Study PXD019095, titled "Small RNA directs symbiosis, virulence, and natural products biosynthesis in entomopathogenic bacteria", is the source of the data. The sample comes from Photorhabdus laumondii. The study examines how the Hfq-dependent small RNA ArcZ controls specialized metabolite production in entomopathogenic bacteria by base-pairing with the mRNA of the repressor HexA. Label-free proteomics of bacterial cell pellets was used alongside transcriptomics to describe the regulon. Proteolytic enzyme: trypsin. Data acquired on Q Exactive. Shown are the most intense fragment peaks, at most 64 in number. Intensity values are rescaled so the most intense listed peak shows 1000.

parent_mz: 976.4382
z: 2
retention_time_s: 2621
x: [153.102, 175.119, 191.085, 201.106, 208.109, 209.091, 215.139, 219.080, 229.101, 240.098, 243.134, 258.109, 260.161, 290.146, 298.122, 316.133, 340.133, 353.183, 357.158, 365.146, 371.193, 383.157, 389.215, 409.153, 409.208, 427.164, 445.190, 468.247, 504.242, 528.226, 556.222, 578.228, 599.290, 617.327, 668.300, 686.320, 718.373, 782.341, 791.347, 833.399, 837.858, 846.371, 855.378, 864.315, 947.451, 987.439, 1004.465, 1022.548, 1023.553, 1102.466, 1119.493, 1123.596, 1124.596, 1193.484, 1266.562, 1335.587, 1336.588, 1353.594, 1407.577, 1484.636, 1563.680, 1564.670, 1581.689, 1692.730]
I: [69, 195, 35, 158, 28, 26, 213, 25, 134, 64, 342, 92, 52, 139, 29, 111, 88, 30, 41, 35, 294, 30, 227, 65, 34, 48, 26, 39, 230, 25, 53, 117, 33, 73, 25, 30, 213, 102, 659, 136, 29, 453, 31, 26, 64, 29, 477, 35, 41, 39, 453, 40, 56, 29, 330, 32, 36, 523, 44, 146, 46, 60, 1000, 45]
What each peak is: {"y1 +R": 175.12, "y2 +D": 290.15, "y3 +V": 389.22, "y4 +D": 504.24, "y5 +I": 617.33, "y6 +T": 718.37, "y8 +ND": 947.45, "y9 +G": 1004.47, "y11 +FD": 1266.56, "y12 +S": 1353.59, "y13 +M": 1484.64, "y14 +P": 1581.69, "y14++": 791.35, "y15++ +Q": 855.38, "b2 +LE": 243.13, "b3 +Q": 371.19, "b4 +P": 468.25, "b5 +M": 599.29, "b6 +S": 686.32, "b14": 1563.68, "y14-NH3": 1564.67, "y14-H2O++": 782.34, "y15-NH3": 1692.73, "y15-H2O++": 846.37, "b3-H2O": 353.18, "a2": 215.14, "int(MS-CO)": 191.09, "int(PM-CO)": 201.11, "int(MS)": 219.08, "int(PM)": 229.10, "int(EQ-H2O)": 240.10, "int(EQ)": 258.11, "int(PMS-H2O)": 298.12, "int(PMS)": 316.13, "int(QPM)": 357.16, "int(DTID)": 445.19, "int(PMSFD)": 578.23}
Top hit: LEQPMSFDGNDTIDVDR
Confidence in the match: confident
Runners-up: none close
Mods: none; Chemical formula: C81H126N22O32S; Error: -0.5 ppm; Intensity explained: 81%; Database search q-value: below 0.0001; Protein: Carboxy terminal-processing peptidase (GPY51_20545, A0A6L9JP89); Precursor neutral mass: 1950.862 Da